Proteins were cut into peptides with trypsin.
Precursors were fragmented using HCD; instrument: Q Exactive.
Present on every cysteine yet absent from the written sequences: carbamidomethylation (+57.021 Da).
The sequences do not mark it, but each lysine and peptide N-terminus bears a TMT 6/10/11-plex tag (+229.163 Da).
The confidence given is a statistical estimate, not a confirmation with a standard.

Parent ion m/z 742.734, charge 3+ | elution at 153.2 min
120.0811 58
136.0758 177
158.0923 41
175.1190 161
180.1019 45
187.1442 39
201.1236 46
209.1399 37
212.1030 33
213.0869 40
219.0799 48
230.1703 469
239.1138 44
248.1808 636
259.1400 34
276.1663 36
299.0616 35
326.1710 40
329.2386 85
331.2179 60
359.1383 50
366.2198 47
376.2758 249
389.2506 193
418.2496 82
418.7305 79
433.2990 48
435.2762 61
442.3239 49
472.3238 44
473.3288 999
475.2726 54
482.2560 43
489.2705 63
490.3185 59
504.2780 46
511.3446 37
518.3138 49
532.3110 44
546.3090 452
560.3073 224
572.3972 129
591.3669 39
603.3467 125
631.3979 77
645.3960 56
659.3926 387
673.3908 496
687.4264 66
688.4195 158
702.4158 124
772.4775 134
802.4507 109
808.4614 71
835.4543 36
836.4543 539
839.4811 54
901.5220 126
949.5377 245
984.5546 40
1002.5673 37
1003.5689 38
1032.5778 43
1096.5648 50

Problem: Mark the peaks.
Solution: 376.2758 is y1, 473.3288 is y2, 572.3972 is y3, 687.4264 is y4, 802.4507 is y5, 901.5220 is y6, 1002.5673 is y7, 329.2386 is b1, 489.2705 is b2, 560.3073 is b3, 673.3908 is b4, 836.4543 is b5, 949.5377 is b6, 1096.5648 is b7, 984.5546 is y7-H2O, 1032.5778 is b7-CH4SO, 532.3110 is a3, 645.3960 is a4, 808.4614 is a5, 201.1236 is internal TV, 219.0799 is internal M[Oxidation]A, 136.0758 is Y immonium, 230.1703 is whole tag, 1003.5689 is y7 iso1

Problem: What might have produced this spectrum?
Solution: VCALYIM[Oxidation]AGTVDDVPK [99%]

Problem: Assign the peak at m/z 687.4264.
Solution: m/z 687.4264 is labelled y4, which refers to the last 4 residues (DVPK), charge 1+.

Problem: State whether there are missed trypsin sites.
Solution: Zero missed sites.